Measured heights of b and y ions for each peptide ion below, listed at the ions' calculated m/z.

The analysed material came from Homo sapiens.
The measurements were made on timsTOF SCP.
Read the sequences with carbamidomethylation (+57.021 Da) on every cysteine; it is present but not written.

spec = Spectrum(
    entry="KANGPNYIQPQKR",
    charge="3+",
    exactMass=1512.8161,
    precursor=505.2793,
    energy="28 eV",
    Mz=[528.325,656.384,769.468,373.185,431.272,657.849,371.204,582.299,385.238,858.447,745.363,693.368,986.505,1385.728],
    I=[100,96,76,58,58,57,49,49,47,43,42,37,32,6],
    assignment=["y4","y5","y6","b7++","y3","y11++","b4","b6","y6++","b8","b7","y12++","b9","y12"]
)

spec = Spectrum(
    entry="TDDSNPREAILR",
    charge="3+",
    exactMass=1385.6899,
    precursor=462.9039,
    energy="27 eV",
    Mz=[585.815,643.328,528.301,427.764,484.785,472.324,601.367],
    I=[100,89,73,57,51,32,17],
    assignment=["y10++","y11++","y9++","y7++","y8++","y4","y5"]
)

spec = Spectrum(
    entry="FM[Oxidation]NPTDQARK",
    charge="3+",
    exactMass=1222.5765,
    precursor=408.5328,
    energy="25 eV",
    Mz=[502.310,408.222,617.337,815.437,409.154,374.251,718.384],
    I=[100,82,69,47,40,31,25],
    assignment=["y4","y7++","y5","y7","b3","y3","y6"]
)

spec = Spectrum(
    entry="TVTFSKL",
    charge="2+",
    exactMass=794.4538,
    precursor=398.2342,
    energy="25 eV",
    Mz=[260.197,347.229,595.345,494.297,302.171,694.413],
    I=[100,63,50,48,42,23],
    assignment=["y2","y3","y5","y4","b3","y6"]
)

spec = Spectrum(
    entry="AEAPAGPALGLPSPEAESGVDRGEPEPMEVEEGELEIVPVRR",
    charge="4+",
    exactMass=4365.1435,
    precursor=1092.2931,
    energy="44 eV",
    Mz=[648.867,778.409,626.410,665.325,835.431,948.515,497.235,1065.527],
    I=[100,85,76,67,56,52,51,40],
    assignment=["y11++","b9","y5","b8","b10","b11","b6","b23++"]
)

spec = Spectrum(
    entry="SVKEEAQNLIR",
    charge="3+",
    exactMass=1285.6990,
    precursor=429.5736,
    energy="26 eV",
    Mz=[573.288,401.287,550.807,515.330,644.325],
    I=[100,88,87,66,57],
    assignment=["b5","y3","y9++","y4","b6"]
)

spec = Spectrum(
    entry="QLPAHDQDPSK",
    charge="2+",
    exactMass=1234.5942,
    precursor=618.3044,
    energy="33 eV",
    Mz=[331.198,994.459,242.150,689.310,1089.496,905.411,1002.464,826.369,790.384,897.406,574.283],
    I=[100,52,46,42,42,31,22,20,20,19,13],
    assignment=["y3","y9","b2","y6","b10","b8","b9","y7","b7","y8","y5"]
)

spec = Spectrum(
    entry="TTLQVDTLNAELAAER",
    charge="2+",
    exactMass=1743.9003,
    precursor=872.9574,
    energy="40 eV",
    Mz=[444.245,873.442,446.236,872.472,759.388,688.362,658.341,543.314,375.199,304.162,986.515,1202.601,986.527,759.400,316.187,559.320,1087.574,1057.552,1186.595,1301.670],
    I=[100,90,68,41,39,38,34,34,30,27,26,25,24,24,21,19,19,18,6,3],
    assignment=["b4","y8","y4","b8","b7","y6","b6","b5","y3","y2","b9","y11","y9","y7","b3","y5","y10","b10","b11","y12"]
)

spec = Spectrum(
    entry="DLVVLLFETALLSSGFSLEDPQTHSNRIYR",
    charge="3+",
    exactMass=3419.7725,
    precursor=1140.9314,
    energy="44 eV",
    Mz=[427.255,653.423,721.410,540.339,636.334,1047.504,328.187,1384.686,929.534,1003.988,800.492,1596.838],
    I=[100,85,76,55,55,50,50,45,32,27,21,17],
    assignment=["b4","b6","y5","b5","y10++","y18++","b3","y24++","b8","y17++","b7","y28++"]
)

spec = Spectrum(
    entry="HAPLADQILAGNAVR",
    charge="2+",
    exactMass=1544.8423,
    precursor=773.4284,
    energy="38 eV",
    Mz=[1030.568,587.326,605.304,516.289,700.410,941.553,959.531,490.277,1272.670,733.363,813.494,846.447,1127.617,209.103,419.240,1087.589,1337.754,1056.580],
    I=[100,91,90,76,73,71,71,70,68,64,63,62,61,60,59,45,40,28],
    assignment=["b10","y6","b6","y5","y7","y9","b9","b5","b13","b7","y8","b8","y11","b2","b4","b11","y13","y10"]
)